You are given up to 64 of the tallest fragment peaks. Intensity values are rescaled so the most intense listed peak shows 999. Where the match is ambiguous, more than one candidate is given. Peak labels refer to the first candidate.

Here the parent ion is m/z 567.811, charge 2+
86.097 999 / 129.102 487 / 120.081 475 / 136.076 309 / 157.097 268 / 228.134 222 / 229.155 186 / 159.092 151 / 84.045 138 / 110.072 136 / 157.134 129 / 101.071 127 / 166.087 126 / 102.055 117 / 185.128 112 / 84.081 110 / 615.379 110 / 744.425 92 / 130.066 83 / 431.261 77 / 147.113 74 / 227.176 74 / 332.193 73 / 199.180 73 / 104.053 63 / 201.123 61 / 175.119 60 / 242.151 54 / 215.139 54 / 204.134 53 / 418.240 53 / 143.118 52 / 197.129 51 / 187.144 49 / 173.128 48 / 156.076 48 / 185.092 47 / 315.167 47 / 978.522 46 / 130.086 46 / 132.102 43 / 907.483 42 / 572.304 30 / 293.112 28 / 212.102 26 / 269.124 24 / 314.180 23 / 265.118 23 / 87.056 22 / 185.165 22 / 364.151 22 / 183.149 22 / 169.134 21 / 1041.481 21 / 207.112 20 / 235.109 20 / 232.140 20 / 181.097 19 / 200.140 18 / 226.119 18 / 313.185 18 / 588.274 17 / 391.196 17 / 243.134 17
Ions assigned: [(147.113, "y1"), (204.134, "y2"), (332.193, "y3"), (431.261, "y4"), (615.379, "y6"), (744.425, "y7"), (907.483, "y8"), (978.522, "y9"), (157.097, "b1"), (228.134, "b2"), (391.196, "b3"), (130.086, "y1-NH3"), (314.180, "y3-H2O"), (315.167, "y3-NH3"), (129.102, "a1"), (200.140, "a2"), (157.134, "internal AL-CO"), (185.128, "internal AL"), (207.112, "internal AY-CO"), (235.109, "internal AY"), (265.118, "internal YE-CO"), (293.112, "internal YE"), (364.151, "internal AYE"), (84.045, "imm E-H2O"), (84.081, "imm K-NH3"), (86.097, "imm L/I"), (101.071, "imm Q"), (102.055, "imm E"), (136.076, "imm Y")]
Candidates:
#1 (carb)-IAYEALVQGK (prob. 90%)
Mods: carbamylation on the N-terminus | Calculated mass: 1133.6081 Da | Explained intensity: 63% | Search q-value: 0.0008 | Protein match: 2,3-bisphosphoglycerate-independent phosphoglycerate mutase (NEMVEDRAFT_v1g183697, A7RZB7) | Taxon: Nematostella vectensis | Observed mass: 1133.607 Da | Stretches of unproven order: A5-L6

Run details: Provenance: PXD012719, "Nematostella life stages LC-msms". The biological source of the sample is Nematostella vectensis. The digest was prepared with trypsin. MS used: Q Exactive. Note that fragments of known charge are reported as if singly charged.